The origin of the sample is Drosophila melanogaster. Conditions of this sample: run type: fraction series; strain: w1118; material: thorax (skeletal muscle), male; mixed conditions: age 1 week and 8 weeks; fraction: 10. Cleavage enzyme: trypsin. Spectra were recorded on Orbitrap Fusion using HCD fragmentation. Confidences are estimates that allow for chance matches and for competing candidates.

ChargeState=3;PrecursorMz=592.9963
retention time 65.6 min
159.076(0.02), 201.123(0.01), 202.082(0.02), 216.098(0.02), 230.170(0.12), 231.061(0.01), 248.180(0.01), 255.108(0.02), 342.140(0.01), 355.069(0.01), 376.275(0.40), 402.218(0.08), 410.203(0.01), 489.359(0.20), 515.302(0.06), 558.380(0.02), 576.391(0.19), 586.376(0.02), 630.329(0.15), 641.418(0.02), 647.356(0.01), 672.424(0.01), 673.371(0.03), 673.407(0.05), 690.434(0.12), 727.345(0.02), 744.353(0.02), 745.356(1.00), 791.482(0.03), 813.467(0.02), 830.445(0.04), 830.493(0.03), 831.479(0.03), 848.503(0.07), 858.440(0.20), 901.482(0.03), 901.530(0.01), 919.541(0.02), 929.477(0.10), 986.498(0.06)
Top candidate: (+229.16)-GDLDDLAGTNSLK(+229.16)
How sure: confident, 99%
Modifications: a TMT 6/10/11-plex tag on the N-terminus and a TMT 6/10/11-plex tag on K13; Theoretical neutral mass: 1775.9671 Da; Intensity explained: 94%; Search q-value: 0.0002; Precursor neutral mass: 1775.967 Da; Residues the ladder does not order: G1-D2
Interpreted peaks:
| m/z | ion |
|---|---|
| 376.275 | y1 |
| 489.359 | y2 |
| 576.391 | y3 |
| 690.434 | y4 |
| 791.482 | y5 |
| 848.503 | y6 |
| 919.541 | y7 |
| 402.218 | b2 |
| 515.302 | b3 |
| 630.329 | b4 |
| 745.356 | b5 |
| 858.440 | b6 |
| 929.477 | b7 |
| 986.498 | b8 |
| 558.380 | y3-H2O |
| 672.424 | y4-H2O |
| 673.407 | y4-NH3 |
| 830.493 | y6-H2O |
| 831.479 | y6-NH3 |
| 901.530 | y7-H2O |
| 727.345 | b5-H2O |
| 830.445 | a6 |
| 901.482 | a7 |
| 159.076 | internal-GT |
| 201.123 | internal-SL |
| 202.082 | internal-NS |
| 216.098 | internal-TN |
| 231.061 | internal-DD |
| 230.170 | tag ion |